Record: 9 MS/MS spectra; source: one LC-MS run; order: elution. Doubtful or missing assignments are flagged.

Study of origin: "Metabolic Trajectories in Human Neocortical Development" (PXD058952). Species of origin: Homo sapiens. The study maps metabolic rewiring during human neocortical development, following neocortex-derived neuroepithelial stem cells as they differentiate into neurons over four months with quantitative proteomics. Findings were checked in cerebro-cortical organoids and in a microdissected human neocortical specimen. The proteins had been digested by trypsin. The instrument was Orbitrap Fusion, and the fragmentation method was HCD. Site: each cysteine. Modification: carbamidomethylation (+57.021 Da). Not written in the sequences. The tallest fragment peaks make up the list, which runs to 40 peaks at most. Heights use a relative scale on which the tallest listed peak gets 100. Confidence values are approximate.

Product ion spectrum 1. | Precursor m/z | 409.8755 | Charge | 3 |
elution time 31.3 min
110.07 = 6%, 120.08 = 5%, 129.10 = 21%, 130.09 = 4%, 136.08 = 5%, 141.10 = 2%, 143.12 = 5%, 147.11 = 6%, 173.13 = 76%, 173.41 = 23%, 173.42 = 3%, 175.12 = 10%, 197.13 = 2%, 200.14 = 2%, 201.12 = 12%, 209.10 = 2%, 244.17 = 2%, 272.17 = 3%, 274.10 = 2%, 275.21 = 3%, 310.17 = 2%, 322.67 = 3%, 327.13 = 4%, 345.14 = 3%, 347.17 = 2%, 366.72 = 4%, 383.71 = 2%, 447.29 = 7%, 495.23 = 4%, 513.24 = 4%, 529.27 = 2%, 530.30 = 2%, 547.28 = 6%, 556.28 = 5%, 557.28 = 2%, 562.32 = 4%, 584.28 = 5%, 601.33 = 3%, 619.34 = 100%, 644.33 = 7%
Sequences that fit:
* RDPGSAPSLGDR (confidence 0.90)
PTMs: none; Chemical formula: C49H82N18O19; Error: +3.5 ppm; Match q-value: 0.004; Source protein: DNA polymerase delta catalytic subunit (POLD1, P28340); Position in protein: 910-921
Peak annotations: 175.12 -> y1+, 322.67 -> y6++, 347.17 -> y3+, 495.23 -> b5-H2O+, 513.24 -> b5+, 547.28 -> y5+, 556.28 -> a6+, 584.28 -> b6+, 644.33 -> y6+

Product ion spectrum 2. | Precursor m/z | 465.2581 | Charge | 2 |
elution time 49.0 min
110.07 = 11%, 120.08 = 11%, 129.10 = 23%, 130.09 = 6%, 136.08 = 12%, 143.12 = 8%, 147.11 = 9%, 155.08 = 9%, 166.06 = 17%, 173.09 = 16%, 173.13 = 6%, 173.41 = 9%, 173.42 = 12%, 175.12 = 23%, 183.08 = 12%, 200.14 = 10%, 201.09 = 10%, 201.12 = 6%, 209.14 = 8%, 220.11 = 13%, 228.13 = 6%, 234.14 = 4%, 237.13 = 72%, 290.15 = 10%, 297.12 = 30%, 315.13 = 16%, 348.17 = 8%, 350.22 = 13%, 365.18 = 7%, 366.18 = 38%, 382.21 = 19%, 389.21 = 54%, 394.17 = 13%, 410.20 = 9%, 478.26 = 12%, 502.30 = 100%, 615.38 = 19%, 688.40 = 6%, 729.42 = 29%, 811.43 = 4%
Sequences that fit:
* EANIIVDR (confidence 0.99)
PTMs: none; Chemical formula: C39H68N12O14; Error: +4.1 ppm; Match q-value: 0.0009; Source protein: Nesprin-2 (SYNE2, Q8WXH0); Position in protein: 1619-1626
Peak annotations: 173.09 -> a2+, 175.12 -> y1+, 183.08 -> b2-H2O+, 200.14 -> int. NI-CO, 201.09 -> b2+, 228.13 -> int. NI, 290.15 -> y2+, 297.12 -> b3-H2O+, 315.13 -> b3+, 389.21 -> y3+, 410.20 -> b4-H2O+, 502.30 -> y4+, 615.38 -> y5+, 729.42 -> y6+

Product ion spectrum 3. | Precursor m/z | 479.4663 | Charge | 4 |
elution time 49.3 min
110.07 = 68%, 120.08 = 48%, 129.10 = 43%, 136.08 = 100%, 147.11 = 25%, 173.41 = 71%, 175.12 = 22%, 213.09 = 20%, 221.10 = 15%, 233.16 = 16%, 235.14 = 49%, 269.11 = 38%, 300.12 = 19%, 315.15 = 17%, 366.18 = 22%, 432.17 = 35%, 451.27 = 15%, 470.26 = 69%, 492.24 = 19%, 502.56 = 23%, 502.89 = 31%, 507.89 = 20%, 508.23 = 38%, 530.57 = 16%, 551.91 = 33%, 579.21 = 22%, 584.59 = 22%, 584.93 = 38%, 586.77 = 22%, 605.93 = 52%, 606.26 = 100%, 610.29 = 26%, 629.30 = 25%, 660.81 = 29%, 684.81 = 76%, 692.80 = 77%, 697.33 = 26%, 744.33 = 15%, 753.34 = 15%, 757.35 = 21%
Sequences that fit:
* VYM[Oxidation]HPDSPNTGAHWMR (confidence 0.90)
PTMs: oxidation on M3; Chemical formula: C83H119N25O24S2; Error: +3.1 ppm; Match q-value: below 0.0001; Source protein: T-box brain protein 1 (TBR1, Q16650); Position in protein: 286-301
Peak annotations: 110.07 -> immonium H, 136.08 -> immonium Y, 175.12 -> y1+, 235.14 -> a2+, 300.12 -> int. PDS, 315.15 -> y4++, 492.24 -> y3+, 502.56 -> y13+++, 502.89 -> y13+++ isotope, 605.93 -> y15+++, 606.26 -> y15+++ isotope, 629.30 -> y4+, 684.81 -> y12++, 744.33 -> y13-H2O++, 753.34 -> y13++, 757.35 -> y6+

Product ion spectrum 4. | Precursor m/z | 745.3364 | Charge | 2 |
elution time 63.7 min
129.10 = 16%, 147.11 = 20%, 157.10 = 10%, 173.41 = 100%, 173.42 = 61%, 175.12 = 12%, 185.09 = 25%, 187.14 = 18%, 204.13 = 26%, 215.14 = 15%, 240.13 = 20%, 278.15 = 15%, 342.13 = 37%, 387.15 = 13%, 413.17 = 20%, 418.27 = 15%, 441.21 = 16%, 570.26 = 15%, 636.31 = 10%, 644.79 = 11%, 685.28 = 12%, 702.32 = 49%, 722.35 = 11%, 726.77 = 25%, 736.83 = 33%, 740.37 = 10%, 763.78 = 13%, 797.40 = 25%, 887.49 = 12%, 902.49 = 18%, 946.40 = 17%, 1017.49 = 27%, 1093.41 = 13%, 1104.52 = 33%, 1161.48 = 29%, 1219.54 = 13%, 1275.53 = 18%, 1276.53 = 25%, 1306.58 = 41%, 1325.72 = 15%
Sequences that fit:
* LTNSQNFDEYMK (confidence 0.99)
PTMs: none; Chemical formula: C64H96N16O23S; Error: +1.8 ppm; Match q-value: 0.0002; Source protein: Fatty acid-binding protein, brain (FABP7, O15540); Position in protein: 11-22
Peak annotations: 129.10 -> y1-H2O+, 147.11 -> y1+, 187.14 -> a2+, 215.14 -> b2+, 278.15 -> y2+, 441.21 -> y3+, 570.26 -> y4+, 685.28 -> y5+, 946.40 -> y7+, 1161.48 -> y9+, 1275.53 -> y10+, 1276.53 -> y10+ isotope
Further peaks fit a co-eluting peptide: SPSDSGYSYETIGK (2+, m/z 745.84): 185.09 -> b2+, 204.13 -> y2+, 387.15 -> b4+, 418.27 -> y4+, 797.40 -> y7+, 1017.49 -> y9+, 1104.52 -> y10+, 1219.54 -> y11+, 1306.58 -> y12+

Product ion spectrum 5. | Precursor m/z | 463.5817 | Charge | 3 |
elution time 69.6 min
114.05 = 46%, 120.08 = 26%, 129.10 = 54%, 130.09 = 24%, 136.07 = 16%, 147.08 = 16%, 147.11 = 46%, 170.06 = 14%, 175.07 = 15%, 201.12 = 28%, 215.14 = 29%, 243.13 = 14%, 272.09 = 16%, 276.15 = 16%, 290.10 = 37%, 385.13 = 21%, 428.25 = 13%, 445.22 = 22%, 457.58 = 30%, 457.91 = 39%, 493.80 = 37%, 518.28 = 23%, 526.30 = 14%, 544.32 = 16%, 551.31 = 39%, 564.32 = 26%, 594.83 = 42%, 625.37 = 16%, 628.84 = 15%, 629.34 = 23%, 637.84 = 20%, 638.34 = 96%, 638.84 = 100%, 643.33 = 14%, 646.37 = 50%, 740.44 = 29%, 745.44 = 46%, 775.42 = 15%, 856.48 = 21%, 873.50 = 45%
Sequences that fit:
* [Acetyl]-ASSDIQVKELEK (confidence 0.99)
PTMs: acetylation on the N-terminus; Chemical formula: C59H101N15O23; Error: +2.7 ppm; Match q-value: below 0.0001; Source protein: Stathmin (STMN1, P16949); Position in protein: 2-13
Peak annotations: 114.05 -> b1+, 129.10 -> y1-H2O+, 130.09 -> y1-NH3+, 147.08 -> int. SS-CO, 147.11 -> y1+, 175.07 -> int. SS, 215.14 -> int. EL-CO, 243.13 -> int. EL, 272.09 -> int. SSD-H2O, 276.15 -> y2+, 290.10 -> int. SSD, 385.13 -> b4-H2O+, 428.25 -> y7-H2O++, 457.58 -> prec-H2O+++, 457.91 -> prec-H2O+++ isotope, 493.80 -> y8++, 518.28 -> y4+, 551.31 -> y9++, 594.83 -> y10++, 629.34 -> y11-H2O++, 638.34 -> y11++, 638.84 -> y11++ isotope, 646.37 -> y5+, 745.44 -> y6+, 856.48 -> y7-NH3+, 873.50 -> y7+

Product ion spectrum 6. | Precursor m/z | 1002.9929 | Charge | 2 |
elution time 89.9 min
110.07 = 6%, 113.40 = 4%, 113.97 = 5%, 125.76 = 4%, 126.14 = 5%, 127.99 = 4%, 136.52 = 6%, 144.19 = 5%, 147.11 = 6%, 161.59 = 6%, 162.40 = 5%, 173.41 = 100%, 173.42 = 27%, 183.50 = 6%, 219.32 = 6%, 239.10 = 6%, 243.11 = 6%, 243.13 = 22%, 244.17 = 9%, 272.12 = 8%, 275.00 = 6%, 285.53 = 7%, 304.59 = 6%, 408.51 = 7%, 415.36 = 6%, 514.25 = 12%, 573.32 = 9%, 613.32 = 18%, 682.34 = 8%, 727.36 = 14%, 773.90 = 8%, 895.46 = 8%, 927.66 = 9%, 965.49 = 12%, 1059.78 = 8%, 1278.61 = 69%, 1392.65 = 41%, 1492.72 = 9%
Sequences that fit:
* IEVGDVNPSETQYISEPK (confidence 0.90)
PTMs: none; Chemical formula: C87H137N21O33; Error: +1.2 ppm; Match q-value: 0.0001; Source protein: Ubiquitin carboxyl-terminal hydrolase 48 (USP48, Q86UV5); Position in protein: 822-839
Peak annotations: 243.13 -> b2+, 244.17 -> y2+, 272.12 -> int. VGD, 514.25 -> b5+, 573.32 -> y5+, 613.32 -> b6+, 727.36 -> b7+, 965.49 -> y8+, 1278.61 -> y11+, 1392.65 -> y12+

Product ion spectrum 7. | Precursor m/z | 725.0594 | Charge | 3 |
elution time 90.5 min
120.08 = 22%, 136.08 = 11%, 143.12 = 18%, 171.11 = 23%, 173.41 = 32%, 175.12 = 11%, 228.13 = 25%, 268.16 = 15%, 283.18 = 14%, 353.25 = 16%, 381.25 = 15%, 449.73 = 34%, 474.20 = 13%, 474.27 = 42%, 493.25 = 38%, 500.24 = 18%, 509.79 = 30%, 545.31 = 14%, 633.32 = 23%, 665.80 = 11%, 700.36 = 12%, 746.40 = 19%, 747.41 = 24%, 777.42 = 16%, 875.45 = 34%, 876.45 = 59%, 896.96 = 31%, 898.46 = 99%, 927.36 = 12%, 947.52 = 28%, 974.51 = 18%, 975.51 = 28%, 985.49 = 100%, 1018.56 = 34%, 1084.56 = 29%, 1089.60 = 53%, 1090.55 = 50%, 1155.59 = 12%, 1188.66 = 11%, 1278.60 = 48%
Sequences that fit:
* LPGIPQGNLGAAVSPTSIHTDK (confidence 0.80)
* PLGIPQGNLGAAVSPTSIHTDK (confidence 0.10)
These differ by one swap of neighbours.
Peak annotations for the first candidate: 268.16 -> b3+, 353.25 -> a4+, 381.25 -> b4+, 449.73 -> y8++, 493.25 -> y9++, 500.24 -> y4+, 700.36 -> y6+, 777.42 -> b8+, 896.96 -> y18++, 898.46 -> y8+, 947.52 -> b10+, 985.49 -> y9+, 1018.56 -> b11+, 1084.56 -> y10+, 1089.60 -> b12+, 1155.59 -> y11+, 1188.66 -> b13+
Further peaks fit a co-eluting peptide: VAGMDVELTVEER (2+, m/z 724.36): 171.11 -> b2+, 175.12 -> y1+, 228.13 -> b3+, 474.20 -> b5+, 633.32 -> y5+, 746.40 -> y6+, 875.45 -> y7+, 974.51 -> y8+

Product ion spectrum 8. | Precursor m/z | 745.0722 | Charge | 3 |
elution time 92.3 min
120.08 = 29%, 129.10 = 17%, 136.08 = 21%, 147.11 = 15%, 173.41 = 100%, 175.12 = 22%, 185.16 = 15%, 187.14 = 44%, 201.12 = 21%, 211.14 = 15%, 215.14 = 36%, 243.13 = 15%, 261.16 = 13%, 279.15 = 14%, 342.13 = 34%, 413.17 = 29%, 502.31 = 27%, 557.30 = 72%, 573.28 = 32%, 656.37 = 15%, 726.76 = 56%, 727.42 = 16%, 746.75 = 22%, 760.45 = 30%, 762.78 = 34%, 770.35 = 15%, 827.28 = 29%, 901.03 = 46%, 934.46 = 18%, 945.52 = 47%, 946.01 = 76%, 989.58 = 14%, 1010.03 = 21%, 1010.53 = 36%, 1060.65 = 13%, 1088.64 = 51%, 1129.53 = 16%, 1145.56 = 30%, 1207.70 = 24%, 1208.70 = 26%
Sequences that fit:
* TLEPVRPPVVPNDYVPSPTR (confidence 0.90)
PTMs: none; Chemical formula: C101H161N27O30; Error: +2.0 ppm; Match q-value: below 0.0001; Source protein: Abl interactor 2 (ABI2, Q9NYB9); Position in protein: 200-219
Peak annotations: 136.08 -> immonium Y, 175.12 -> y1+, 187.14 -> a2+, 215.14 -> b2+, 279.15 -> y5++, 557.30 -> y5+, 573.28 -> y10++, 656.37 -> y6+, 934.46 -> y8+, 945.52 -> y17++, 946.01 -> y17++ isotope, 989.58 -> b9+, 1010.03 -> y18++, 1010.53 -> y18++ isotope, 1060.65 -> a10+, 1088.64 -> b10+, 1145.56 -> y10+

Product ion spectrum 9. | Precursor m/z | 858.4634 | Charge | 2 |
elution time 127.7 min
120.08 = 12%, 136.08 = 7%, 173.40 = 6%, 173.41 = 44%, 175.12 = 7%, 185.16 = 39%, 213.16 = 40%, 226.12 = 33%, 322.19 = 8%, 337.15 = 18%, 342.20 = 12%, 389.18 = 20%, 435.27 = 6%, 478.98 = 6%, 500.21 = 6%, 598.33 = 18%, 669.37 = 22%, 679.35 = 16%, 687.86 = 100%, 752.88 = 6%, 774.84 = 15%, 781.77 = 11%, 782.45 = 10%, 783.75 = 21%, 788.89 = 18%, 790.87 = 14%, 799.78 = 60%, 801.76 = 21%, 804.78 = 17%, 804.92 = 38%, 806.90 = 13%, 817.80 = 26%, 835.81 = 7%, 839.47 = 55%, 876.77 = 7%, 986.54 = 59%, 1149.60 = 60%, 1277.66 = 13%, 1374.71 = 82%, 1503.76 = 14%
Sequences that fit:
* VIEPQYFGLAYLFR (confidence 0.99)
PTMs: none; Chemical formula: C85H122N18O20; Error: +2.3 ppm; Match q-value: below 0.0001; Source protein: Leucine-rich PPR motif-containing protein, mitochondrial (LRPPRC, P42704); Position in protein: 1210-1223
Peak annotations: 120.08 -> immonium F, 136.08 -> immonium Y, 175.12 -> y1+, 185.16 -> a2+, 213.16 -> b2+, 226.12 -> int. PQ, 322.19 -> y2+, 342.20 -> b3+, 389.18 -> int. PQY, 435.27 -> y3+, 598.33 -> y4+, 669.37 -> y5+, 679.35 -> y11-NH3++, 687.86 -> y11++, 782.45 -> y6+, 839.47 -> y7+, 986.54 -> y8+, 1149.60 -> y9+, 1277.66 -> y10+, 1374.71 -> y11+, 1503.76 -> y12+